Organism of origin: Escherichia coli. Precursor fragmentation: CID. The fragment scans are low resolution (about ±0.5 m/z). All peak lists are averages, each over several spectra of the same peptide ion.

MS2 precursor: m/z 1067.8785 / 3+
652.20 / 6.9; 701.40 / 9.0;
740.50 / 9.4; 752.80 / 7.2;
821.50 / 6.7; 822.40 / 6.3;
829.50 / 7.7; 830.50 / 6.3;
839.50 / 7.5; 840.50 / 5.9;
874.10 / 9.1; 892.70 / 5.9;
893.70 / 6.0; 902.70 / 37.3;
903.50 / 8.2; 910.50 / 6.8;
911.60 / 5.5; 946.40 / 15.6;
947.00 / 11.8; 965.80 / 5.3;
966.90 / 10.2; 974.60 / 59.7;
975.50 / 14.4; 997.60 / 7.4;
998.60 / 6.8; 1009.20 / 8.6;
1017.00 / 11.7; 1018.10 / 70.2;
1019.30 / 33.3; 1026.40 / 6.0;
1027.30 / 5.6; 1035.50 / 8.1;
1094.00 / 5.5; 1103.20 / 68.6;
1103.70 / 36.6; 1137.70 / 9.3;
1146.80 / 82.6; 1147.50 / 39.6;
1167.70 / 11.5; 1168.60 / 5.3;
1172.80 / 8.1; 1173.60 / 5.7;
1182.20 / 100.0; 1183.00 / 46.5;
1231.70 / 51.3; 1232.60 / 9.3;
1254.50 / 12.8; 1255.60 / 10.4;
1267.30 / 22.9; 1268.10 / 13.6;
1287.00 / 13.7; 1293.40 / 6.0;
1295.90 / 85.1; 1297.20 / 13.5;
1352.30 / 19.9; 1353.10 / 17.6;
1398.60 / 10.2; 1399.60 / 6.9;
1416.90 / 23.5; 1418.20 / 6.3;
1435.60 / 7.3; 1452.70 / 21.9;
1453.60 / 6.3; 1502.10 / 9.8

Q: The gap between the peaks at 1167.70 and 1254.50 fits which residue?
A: The peaks are 86.80 apart, matching serine (S) with residue mass 87.03.

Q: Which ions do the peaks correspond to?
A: y6 = 701.40, y7 +K = 829.50, y12 = 1435.60, y15 2+ +PTL = 874.10, y16 2+ +G = 902.70, y17 2+ +S = 946.40, y18 2+ +G = 974.60, y19 2+ +S = 1018.10, y21 2+ +GI = 1103.20, y22 2+ +S = 1146.80, y23 2+ +A = 1182.20, y24 2+ +V = 1231.70, y25 2+ +A = 1267.30, y26 2+ +G = 1295.90, y27 2+ +I = 1352.30, y28 2+ +E = 1416.90, y29 2+ +A = 1452.70, y30 2+ +V = 1502.10, b8 = 740.50, b9 +V = 839.50, b10 +A = 910.50, b11 +S = 997.60, b13 +GI = 1167.70, b14 +S = 1254.50, b16 +GS = 1398.60, y19-H2O 2+ = 1009.20, y21-H2O 2+ = 1094.00, y22-H2O 2+ = 1137.70, b13 isotope = 1168.60, b14 isotope = 1255.60, b16 isotope = 1399.60

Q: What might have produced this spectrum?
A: QAVAEIGAVASGISGSGPTLFALC[Carbamidomethyl]DKPETAQR, probability 0.99

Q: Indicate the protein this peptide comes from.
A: Homoserine kinase (thrB, P00547), residues 247 to 278.